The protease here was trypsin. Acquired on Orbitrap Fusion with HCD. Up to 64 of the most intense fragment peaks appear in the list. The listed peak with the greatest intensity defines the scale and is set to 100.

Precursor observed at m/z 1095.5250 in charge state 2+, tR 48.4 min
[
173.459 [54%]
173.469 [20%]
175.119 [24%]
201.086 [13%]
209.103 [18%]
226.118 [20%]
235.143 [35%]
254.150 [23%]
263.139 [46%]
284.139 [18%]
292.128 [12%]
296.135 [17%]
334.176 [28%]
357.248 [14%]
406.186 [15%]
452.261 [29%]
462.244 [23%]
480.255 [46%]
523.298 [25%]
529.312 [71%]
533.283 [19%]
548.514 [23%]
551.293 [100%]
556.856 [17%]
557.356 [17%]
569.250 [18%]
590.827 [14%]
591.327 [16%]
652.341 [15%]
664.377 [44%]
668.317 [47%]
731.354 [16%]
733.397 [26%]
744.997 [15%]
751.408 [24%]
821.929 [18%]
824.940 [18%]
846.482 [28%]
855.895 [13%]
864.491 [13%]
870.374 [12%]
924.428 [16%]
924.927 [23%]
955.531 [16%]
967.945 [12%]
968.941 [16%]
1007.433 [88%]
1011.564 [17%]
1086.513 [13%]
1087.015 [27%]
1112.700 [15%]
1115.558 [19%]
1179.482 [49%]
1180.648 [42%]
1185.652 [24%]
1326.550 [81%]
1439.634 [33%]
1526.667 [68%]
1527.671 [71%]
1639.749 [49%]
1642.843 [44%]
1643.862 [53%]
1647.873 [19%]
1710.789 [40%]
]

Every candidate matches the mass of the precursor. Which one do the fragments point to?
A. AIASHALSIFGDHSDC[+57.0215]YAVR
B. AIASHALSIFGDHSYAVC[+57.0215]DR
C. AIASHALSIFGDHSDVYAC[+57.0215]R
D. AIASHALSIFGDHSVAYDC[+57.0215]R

Answer: C

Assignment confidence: almost certain
Fragment matches: y1+ = 175.119 | y3+ = 406.186 | y4+ = 569.250 | y5+ = 668.317 | y7+ = 870.374 | y8+ = 1007.433 | y10+ = 1179.482 | y11+ = 1326.550 | y12+ = 1439.634 | y13+ = 1526.667 | y14+ = 1639.749 | y15+ = 1710.789 | y15++ = 855.895 | y16++ = 924.428 | y17++ = 967.945 | b5+ = 480.255 | b6+ = 551.293 | b7+ = 664.377 | b8+ = 751.408 | b9+ = 864.491 | b10+ = 1011.564 | b5-H2O+ = 462.244 | b6-H2O+ = 533.283 | b8-H2O+ = 733.397 | b9-H2O+ = 846.482 | a5+ = 452.261 | a6+ = 523.298 | p-H2O++ = 1086.513 | p-NH3++ = 1087.015 | internal-HA = 209.103 | internal-VY-CO = 235.143 | internal-VY = 263.139 | internal-ASH = 296.135 | internal-VYA = 334.176 | y16++ isotope = 924.927 | y13+ isotope = 1527.671